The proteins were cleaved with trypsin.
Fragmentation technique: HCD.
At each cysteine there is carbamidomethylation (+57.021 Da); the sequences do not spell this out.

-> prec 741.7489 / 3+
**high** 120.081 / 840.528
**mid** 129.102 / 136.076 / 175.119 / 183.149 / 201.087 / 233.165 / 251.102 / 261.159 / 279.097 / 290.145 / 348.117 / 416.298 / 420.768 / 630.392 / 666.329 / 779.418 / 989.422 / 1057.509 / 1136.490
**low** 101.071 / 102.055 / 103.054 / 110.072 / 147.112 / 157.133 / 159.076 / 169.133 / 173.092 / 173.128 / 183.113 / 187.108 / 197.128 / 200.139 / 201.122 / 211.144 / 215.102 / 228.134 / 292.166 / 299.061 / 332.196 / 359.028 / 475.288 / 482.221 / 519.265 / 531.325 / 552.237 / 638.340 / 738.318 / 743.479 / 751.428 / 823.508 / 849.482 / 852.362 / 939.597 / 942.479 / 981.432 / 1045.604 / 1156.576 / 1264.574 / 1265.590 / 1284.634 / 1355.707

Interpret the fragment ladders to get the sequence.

Neutral mass 2222.225 Da (precursor m/z 741.7489, 3+).

y series (read from the C-terminus; start 19.018, water plus a proton):
y1 175.119: +156.101 = R
y3 416.298: +241.179 = a gap consistent with K + L/I
y4 531.325: +115.027 = D
y5 630.392: +99.067 = V
y6 743.479: +113.087 = L/I
y7 840.528: +97.049 = P
y8 939.597: +99.069 = V
How far from the last y ion to MH+? 1283.64 = a gap, not read here

With a proton (1.007) as the starting point, the b ladder from the N-terminus reads:
b? 519.265: +518.258 = a gap, not read here
b? 666.329: +147.064 = F
b? 779.418: +113.089 = L/I
b? 942.479: +163.061 = Y
b? 1057.509: +115.030 = D
b? 1156.576: +99.067 = V
b? 1284.634: +128.058 = Q

Partial sequence: [518.258 Da]FLYDVQVPLVD[241.179 Da]R. Each L may be isoleucine.

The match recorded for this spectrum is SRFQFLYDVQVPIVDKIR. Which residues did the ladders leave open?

518.258 = SRFQ (calculated 518.260)
241.179 = KI (calculated 241.179)
The whole peptide comes to 2222.221 Da, against 2222.225 measured.

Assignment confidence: 0.99
Interpreted peaks:
m/z 120.081: Imm-F
m/z 840.528: y7
m/z 233.165: int(FL-CO)
m/z 1057.509: b8
m/z 175.119: y1
m/z 136.076: Imm-Y
m/z 416.298: y3
m/z 630.392: y5
m/z 261.159: int(FL)
m/z 251.102: int(YD-CO)
m/z 779.418: b6
m/z 183.149: int(PI-CO)
m/z 279.097: int(YD)
m/z 420.768: y7++
m/z 666.329: b5
m/z 939.597: y8
m/z 211.144: int(PI)
m/z 743.479: y6
m/z 1284.634: b10
m/z 101.071: Imm-Q
m/z 531.325: y4
m/z 1156.576: b9
m/z 823.508: y7-NH3
m/z 228.134: int(VQ)
m/z 187.108: int(DV-CO)
m/z 169.133: int(VP-CO)
m/z 519.265: b4
m/z 942.479: b7
m/z 638.340: a5
m/z 197.128: int(VP)
m/z 751.428: a6
m/z 215.102: int(DV)
m/z 200.139: y3-NH3++